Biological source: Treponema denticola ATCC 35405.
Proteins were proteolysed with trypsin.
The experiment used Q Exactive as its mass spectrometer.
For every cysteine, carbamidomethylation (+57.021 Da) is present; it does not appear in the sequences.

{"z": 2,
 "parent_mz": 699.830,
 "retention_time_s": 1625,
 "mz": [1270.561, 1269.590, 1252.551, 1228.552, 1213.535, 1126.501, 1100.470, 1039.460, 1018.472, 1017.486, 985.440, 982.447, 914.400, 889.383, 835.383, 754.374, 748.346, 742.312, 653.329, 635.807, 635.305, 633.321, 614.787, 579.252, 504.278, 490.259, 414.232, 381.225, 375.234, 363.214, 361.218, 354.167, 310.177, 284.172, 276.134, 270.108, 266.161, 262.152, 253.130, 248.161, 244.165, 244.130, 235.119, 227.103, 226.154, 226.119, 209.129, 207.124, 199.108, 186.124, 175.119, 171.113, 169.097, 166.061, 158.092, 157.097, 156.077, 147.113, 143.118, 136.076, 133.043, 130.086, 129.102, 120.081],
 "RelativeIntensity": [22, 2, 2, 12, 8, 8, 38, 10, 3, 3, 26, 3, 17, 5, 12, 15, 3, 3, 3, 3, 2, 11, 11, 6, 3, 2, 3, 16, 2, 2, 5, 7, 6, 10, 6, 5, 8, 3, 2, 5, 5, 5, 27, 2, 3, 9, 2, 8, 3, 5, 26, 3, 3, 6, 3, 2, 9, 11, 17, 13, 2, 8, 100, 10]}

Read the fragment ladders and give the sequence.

The precursor sits at m/z 699.830 with charge 2+, so the neutral mass is 1397.645 Da.

The y ions, taken from the C-terminus, build up from water plus a proton (19.018):
y1 175.119: +156.101 = R
y3 375.234: +200.115 = a gap consistent with L/I + S, or T + V
y4 504.278: +129.044 = E
y5 633.321: +129.043 = E
y6 748.346: +115.025 = D
y7 835.383: +87.037 = S
y8 982.447: +147.064 = F
y9 1039.460: +57.013 = G
y10 1126.501: +87.041 = S
y11 1213.535: +87.034 = S
y12 1270.561: +57.026 = G
Final y -> MH+: 128.09 = K

That gives KGSSGFSDEE[200.115]R; these steps do not settle the rest.

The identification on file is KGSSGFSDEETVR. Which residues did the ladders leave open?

200.115 Da is TV, whose residues add up to 200.116.
Peptide mass: 1397.642 Da (calculated).

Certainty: very high, 99%
Fragment assignments: immonium F = 120.081 | y1-NH3 = 158.092 | b2-NH3 = 169.097 | y1 = 175.119 | b2 = 186.124 | y3 = 375.234 | y4 = 504.278 | y5 = 633.321 | y6 = 748.346 | y7 = 835.383 | y8 = 982.447 | y9 = 1039.460 | y10 = 1126.501 | y11 = 1213.535 | y12-H2O = 1252.551 | y12 = 1270.561